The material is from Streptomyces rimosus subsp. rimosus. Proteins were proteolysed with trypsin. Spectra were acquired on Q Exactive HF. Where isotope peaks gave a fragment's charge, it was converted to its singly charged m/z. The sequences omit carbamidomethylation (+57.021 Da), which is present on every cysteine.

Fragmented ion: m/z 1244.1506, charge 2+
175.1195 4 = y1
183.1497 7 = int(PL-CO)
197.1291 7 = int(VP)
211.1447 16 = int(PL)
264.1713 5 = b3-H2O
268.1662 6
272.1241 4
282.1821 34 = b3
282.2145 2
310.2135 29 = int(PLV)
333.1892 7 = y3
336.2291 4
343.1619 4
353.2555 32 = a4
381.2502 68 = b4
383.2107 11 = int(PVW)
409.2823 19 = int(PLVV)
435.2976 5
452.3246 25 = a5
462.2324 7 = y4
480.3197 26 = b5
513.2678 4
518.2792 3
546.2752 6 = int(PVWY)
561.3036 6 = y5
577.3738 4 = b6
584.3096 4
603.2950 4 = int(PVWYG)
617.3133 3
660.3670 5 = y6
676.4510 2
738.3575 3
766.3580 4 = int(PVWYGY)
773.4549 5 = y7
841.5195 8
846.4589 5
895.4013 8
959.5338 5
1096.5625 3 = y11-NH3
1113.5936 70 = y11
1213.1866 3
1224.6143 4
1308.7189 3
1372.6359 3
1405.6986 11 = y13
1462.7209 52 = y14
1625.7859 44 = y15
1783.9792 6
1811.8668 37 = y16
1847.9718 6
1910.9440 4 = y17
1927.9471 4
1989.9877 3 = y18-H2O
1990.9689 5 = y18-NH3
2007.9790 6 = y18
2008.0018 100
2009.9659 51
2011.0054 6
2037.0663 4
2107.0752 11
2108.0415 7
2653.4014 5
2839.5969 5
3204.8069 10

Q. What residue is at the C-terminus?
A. Residue: arginine (R).

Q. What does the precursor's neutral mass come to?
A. 2486.287 Da, where the mass equals 2 times (m/z − 1.00728).

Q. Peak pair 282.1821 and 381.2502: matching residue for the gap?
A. Between the peaks lies a gap of 99.0681, matching valine (V), for which the residue mass is 99.0684.

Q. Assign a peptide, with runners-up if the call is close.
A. APLVVPVWYGYEPGGEIVVETGR [99%]

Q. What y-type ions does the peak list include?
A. y1, y3, y4, y5, y6, y7, y11, y13, y14, y15, y16, y17 and y18.

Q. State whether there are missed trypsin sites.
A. No missed cleavages.